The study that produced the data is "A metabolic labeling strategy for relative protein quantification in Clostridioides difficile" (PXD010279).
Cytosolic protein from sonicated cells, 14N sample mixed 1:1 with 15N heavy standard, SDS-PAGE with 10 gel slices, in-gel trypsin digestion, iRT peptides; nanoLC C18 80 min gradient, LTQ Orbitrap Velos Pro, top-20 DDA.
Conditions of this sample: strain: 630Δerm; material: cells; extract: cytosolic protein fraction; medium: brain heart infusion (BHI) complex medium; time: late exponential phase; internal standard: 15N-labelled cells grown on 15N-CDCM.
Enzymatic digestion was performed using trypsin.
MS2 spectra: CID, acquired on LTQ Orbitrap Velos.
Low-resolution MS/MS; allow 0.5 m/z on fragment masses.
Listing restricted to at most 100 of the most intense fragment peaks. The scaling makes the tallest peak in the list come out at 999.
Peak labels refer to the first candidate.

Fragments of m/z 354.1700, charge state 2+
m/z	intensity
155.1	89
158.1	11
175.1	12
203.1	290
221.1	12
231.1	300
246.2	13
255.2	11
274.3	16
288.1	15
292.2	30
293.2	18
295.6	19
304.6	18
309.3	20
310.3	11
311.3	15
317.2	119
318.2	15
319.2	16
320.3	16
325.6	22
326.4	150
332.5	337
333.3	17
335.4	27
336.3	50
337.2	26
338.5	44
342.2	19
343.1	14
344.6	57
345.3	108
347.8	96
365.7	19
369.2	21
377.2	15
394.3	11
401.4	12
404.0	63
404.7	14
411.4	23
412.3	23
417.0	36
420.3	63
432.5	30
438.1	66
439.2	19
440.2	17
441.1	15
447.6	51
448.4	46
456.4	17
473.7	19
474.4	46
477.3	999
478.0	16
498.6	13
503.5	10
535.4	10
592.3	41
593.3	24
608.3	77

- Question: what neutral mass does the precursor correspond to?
  Result 706.325 Da; calc: (m/z − 1.00728) × 2.

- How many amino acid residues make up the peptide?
  Length: 7 residues.

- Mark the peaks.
  420.3: y4, 477.3: y5 +G, 608.3: y6 +M, 231.1: b2 +VM, 203.1: a2, 317.2: a4

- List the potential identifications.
  VMGGGMR (98%)